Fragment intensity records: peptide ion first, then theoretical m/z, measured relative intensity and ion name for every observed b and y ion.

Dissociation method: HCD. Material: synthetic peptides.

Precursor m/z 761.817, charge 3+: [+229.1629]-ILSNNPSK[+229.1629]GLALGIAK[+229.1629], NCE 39
343.254 100 b1
376.276 71 y1
447.313 60 y2
456.338 44 b2
543.370 18 b3
560.397 19 y3
617.418 66 y4
656.903 29 b8++
657.413 34 b4
664.955 10 y9++
685.414 39 b9++
708.471 3 y10++
730.502 37 y5
741.956 50 b10++
756.997 48 y11++
771.456 45 b5
777.474 44 b11++
801.540 29 y6
814.019 11 y12++
834.016 18 b12++
862.527 29 b13++
871.040 8 y13++
914.556 18 y14++
919.069 8 b14++
954.588 8 b15++
971.099 27 y15++
971.645 39 y8
1328.903 2 y9
1512.988 2 y11

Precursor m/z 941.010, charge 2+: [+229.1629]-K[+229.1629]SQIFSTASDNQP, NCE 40
116.071 25 y1
575.355 100 b6++
587.428 63 b1
625.879 63 b7++
661.398 34 b8++
674.460 25 b2
704.914 18 b9++
762.427 43 b10++
802.519 90 b3
819.449 18 b11++
915.603 53 b4
1062.671 36 b5
1149.703 18 b6
1250.751 11 b7
1321.788 5 b8
1523.847 6 b10
1637.890 4 b11

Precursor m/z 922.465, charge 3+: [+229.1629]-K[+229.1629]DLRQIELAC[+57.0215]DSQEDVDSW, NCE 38
205.097 84 y1
292.129 52 y2
351.731 35 b2++
407.156 2 y3
486.324 11 b4++
550.353 9 b5++
587.428 9 b1
606.895 9 b6++
671.416 67 b7++
702.455 71 b2
727.958 35 b8++
763.477 39 b9++
815.539 2 b3
843.492 11 b10++
901.006 100 b11++
944.522 19 b12++
971.640 2 b4
1008.551 14 b13++
1073.072 10 b14++
1130.586 41 b15++
1180.120 1 b16++
1212.783 1 b6
1237.634 6 b17++
1341.825 2 b7